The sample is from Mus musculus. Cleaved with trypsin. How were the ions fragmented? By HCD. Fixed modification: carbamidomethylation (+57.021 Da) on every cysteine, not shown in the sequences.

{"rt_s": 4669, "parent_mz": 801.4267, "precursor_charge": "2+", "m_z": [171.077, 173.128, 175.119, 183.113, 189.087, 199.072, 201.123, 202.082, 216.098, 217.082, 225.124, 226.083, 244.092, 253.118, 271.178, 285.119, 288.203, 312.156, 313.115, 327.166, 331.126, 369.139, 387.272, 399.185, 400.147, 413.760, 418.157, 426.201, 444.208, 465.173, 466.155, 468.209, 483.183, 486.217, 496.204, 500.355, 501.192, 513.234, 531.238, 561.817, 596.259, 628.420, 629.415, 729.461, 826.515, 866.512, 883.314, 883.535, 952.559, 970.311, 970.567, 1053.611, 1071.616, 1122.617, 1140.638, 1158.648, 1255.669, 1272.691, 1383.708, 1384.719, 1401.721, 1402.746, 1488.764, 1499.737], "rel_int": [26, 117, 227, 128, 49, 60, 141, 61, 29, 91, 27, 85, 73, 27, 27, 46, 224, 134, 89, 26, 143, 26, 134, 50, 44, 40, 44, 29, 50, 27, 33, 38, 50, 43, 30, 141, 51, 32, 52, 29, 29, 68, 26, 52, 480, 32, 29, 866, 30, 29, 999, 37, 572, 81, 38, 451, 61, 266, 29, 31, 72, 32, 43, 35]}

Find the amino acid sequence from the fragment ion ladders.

Since the precursor at m/z 801.4267 has charge 2+, its neutral mass is 1600.839 Da.

In the y series, reading runs from the C-terminus and begins at water plus a proton (19.018):
y1 175.119: +156.101 = R
y2 288.203: +113.084 = L/I
y3 387.272: +99.069 = V
y4 500.355: +113.083 = L/I
y5 628.420: +128.065 = Q
y6 729.461: +101.041 = T
y7 826.515: +97.054 = P
y8 883.535: +57.020 = G
y9 970.567: +87.032 = S
y10 1071.616: +101.049 = T
y11 1158.648: +87.032 = S
y12 1272.691: +114.043 = N
y13 1401.721: +129.030 = E
y14 1488.764: +87.043 = S
From the final y ion to the whole peptide (MH+): 113.08 = L/I

Reading the b ions from the N-terminus, with a proton (1.007) as the start:
b2 201.123: +200.116 = tentatively L/I + S, or T + V, order unknown
b4 444.208: +243.085 = tentatively D + Q, or E + N, or G + W, order unknown
b5 531.238: +87.030 = S

Peptide matched to the spectrum: LSENSTSGPTQLVLR, computed mass 1600.842 Da. The masses do not tell L from I, so that choice is not read from the ladders.

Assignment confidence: 0.99
Matched peaks:
m/z 171.077: internal ST-H2O
m/z 173.128: a(2)
m/z 175.119: y(1)
m/z 183.113: b(2)-H2O
m/z 189.087: internal ST
m/z 199.072: internal SE-H2O
m/z 201.123: b(2)
m/z 202.082: internal NS
m/z 216.098: internal EN-CO
m/z 217.082: internal SE
m/z 226.083: internal EN-H2O
m/z 244.092: internal EN
m/z 271.178: y(2)-NH3
m/z 288.203: y(2)
m/z 312.156: b(3)-H2O
m/z 313.115: internal SEN-H2O
m/z 327.166: internal PTQ
m/z 331.126: internal SEN
m/z 387.272: y(3)
m/z 413.760: y(7)²⁺
m/z 418.157: internal SENS
m/z 426.201: b(4)-H2O
m/z 444.208: b(4)
m/z 500.355: y(4)
m/z 513.234: b(5)-H2O
m/z 531.238: b(5)
m/z 628.420: y(5)
m/z 729.461: y(6)
m/z 826.515: y(7)
m/z 866.512: y(8)-NH3
m/z 883.535: y(8)
m/z 952.559: y(9)-H2O
m/z 970.567: y(9)
m/z 1053.611: y(10)-H2O
m/z 1071.616: y(10)
m/z 1140.638: y(11)-H2O
m/z 1158.648: y(11)
m/z 1255.669: y(12)-NH3
m/z 1272.691: y(12)
m/z 1401.721: y(13)
m/z 1488.764: y(14)